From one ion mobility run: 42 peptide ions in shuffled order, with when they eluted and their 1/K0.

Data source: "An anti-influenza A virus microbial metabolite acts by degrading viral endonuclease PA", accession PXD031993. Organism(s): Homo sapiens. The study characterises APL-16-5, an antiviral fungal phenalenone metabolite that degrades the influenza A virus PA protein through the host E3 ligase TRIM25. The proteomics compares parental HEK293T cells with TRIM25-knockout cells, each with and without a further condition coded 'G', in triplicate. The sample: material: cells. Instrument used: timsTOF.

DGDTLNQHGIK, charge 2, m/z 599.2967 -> 1/K0 0.915, RT 10.2 min
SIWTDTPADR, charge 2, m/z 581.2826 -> 1/K0 0.908, RT 32.7 min
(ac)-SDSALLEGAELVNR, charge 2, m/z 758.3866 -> 1/K0 1.029, RT 71.7 min
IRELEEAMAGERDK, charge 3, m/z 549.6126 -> 1/K0 0.857, RT 20.1 min
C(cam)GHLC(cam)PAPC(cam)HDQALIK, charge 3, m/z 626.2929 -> 1/K0 0.912, RT 18.3 min
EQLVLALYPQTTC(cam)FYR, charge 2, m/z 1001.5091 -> 1/K0 1.192, RT 75.4 min
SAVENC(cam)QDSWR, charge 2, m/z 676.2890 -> 1/K0 0.947, RT 15.9 min
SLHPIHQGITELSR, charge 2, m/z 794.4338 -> 1/K0 1.066, RT 22.1 min
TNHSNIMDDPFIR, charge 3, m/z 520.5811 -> 1/K0 0.820, RT 42.0 min
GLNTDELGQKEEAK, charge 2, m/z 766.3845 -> 1/K0 1.056, RT 14.7 min
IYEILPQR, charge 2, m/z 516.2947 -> 1/K0 0.850, RT 39.7 min
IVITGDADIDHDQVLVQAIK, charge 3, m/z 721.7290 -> 1/K0 1.001, RT 58.3 min
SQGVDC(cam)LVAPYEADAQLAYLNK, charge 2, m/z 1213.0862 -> 1/K0 1.304, RT 70.0 min
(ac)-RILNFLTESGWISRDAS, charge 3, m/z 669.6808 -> 1/K0 0.897, RT 70.6 min
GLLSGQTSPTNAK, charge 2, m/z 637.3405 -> 1/K0 0.953, RT 20.5 min
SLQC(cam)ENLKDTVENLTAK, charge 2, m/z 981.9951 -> 1/K0 1.202, RT 45.8 min
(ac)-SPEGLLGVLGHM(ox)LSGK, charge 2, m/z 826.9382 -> 1/K0 1.099, RT 50.4 min
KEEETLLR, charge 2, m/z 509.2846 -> 1/K0 0.854, RT 12.7 min
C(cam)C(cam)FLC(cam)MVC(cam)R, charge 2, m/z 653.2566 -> 1/K0 0.959, RT 51.2 min
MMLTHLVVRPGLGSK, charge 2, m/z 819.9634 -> 1/K0 1.127, RT 41.3 min
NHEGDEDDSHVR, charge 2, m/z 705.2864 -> 1/K0 0.979, RT 6.1 min
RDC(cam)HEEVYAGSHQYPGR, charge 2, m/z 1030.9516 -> 1/K0 1.157, RT 8.8 min
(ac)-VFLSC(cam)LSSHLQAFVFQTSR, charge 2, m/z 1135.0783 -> 1/K0 1.296, RT 71.9 min
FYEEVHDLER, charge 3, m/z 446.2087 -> 1/K0 0.812, RT 27.3 min
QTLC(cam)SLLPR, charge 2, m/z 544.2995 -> 1/K0 0.876, RT 47.3 min
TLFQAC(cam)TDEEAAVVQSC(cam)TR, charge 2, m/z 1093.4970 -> 1/K0 1.219, RT 48.2 min
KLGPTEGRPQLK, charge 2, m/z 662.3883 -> 1/K0 0.977, RT 9.6 min
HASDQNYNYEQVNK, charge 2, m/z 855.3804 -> 1/K0 1.061, RT 9.9 min
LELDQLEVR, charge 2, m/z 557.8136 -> 1/K0 0.905, RT 48.7 min
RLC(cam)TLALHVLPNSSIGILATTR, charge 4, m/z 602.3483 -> 1/K0 0.920, RT 65.3 min
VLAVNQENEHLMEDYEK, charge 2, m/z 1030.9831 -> 1/K0 1.217, RT 37.0 min
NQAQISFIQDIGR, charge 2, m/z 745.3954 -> 1/K0 1.035, RT 56.3 min
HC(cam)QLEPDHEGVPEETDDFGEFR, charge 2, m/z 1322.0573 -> 1/K0 1.312, RT 40.1 min
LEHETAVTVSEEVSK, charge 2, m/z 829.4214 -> 1/K0 1.067, RT 21.2 min
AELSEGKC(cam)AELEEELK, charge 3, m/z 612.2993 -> 1/K0 0.915, RT 39.1 min
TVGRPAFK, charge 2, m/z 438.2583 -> 1/K0 0.805, RT 9.3 min
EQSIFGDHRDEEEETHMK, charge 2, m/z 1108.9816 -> 1/K0 1.191, RT 18.1 min
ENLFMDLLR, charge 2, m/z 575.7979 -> 1/K0 0.903, RT 81.3 min
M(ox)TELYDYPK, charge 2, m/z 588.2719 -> 1/K0 0.936, RT 27.5 min
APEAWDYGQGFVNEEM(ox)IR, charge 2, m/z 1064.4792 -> 1/K0 1.193, RT 58.5 min
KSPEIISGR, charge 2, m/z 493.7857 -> 1/K0 0.845, RT 10.3 min
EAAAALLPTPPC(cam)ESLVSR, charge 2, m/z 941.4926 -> 1/K0 1.145, RT 60.4 min